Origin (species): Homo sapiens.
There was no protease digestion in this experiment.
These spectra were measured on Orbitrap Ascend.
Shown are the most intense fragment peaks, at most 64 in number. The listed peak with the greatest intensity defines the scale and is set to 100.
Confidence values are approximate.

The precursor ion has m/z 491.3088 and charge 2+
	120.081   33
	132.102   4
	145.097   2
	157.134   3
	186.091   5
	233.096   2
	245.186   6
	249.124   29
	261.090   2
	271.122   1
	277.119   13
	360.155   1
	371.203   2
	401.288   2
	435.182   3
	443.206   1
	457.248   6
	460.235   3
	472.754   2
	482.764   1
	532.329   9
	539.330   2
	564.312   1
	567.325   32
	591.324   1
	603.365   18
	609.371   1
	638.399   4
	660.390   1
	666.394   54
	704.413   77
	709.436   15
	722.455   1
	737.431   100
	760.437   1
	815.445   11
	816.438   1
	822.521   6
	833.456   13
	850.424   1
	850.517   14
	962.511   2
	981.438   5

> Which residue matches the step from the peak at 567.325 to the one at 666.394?
Gap 99.069: valine (V), residue mass 99.068.

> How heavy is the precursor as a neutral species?
It comes to 980.603 Da, via (m/z − 1.00728) × 2.

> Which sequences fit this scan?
{"RDVPVVAIL": 0.99}

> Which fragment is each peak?
y1 = 132.102; y2 = 245.186; b3 = 371.203; a5 = 539.330; b5 = 567.325; a6 = 638.399; b6 = 666.394; a7 = 709.436; b7 = 737.431; a8 = 822.521; b8 = 850.517
Likely co-fragmented peptide: FETAMRLL, 2+, precursor 490.77. Ions: b2 = 277.119; y3 = 401.288; y4 = 532.329; y5 = 603.365; y6 = 704.413; y7 = 833.456